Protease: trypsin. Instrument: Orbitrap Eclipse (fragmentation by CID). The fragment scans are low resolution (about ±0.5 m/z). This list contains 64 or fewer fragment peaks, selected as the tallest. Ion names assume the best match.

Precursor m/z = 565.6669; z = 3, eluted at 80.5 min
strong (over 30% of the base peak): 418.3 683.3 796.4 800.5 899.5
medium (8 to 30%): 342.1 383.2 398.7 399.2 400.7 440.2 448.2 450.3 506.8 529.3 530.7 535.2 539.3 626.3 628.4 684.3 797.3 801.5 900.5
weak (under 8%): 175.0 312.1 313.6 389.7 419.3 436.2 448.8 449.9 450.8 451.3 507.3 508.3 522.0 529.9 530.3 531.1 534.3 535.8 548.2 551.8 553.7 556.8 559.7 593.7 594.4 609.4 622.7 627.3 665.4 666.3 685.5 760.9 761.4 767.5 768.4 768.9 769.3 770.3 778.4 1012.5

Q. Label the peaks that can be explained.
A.
- y1 +R, 175.0
- y2 +H, 312.1
- y3 +Q, 440.2
- y4 +V, 539.3
- y5 +S, 626.3
- y5++, 313.6
- y6 +G, 683.3
- y6++, 342.1
- y7 +L, 796.4
- y7++, 398.7
- y8++ +V, 448.2
- y10++ +GD, 534.3
- b1 +(+304.21)-I, 418.3
- b3 +PL, 628.4
- b5 +GD, 800.5
- b5++, 400.7
- b6 +V, 899.5
- b6++, 450.3
- b7++ +L, 506.8
- b8++ +G, 535.2
- y6-H2O, 665.4
- y7-H2O, 778.4
- b1 M+1, 419.3
- y5 M+1, 627.3
- y6 M+1, 684.3
- y7 M+1, 797.3
- b5 M+1, 801.5
- b6 M+1, 900.5

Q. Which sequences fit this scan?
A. (+304.21)-IPLGDVLGSVQHR - 99%

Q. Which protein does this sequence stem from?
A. Heme ABC transporter, permease protein HmuU (KY5_2271, A0A291Q6E2), residues 53 to 65.

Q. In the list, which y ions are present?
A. y1, y2, y3, y4, y5, y6, y7, y8 and y10.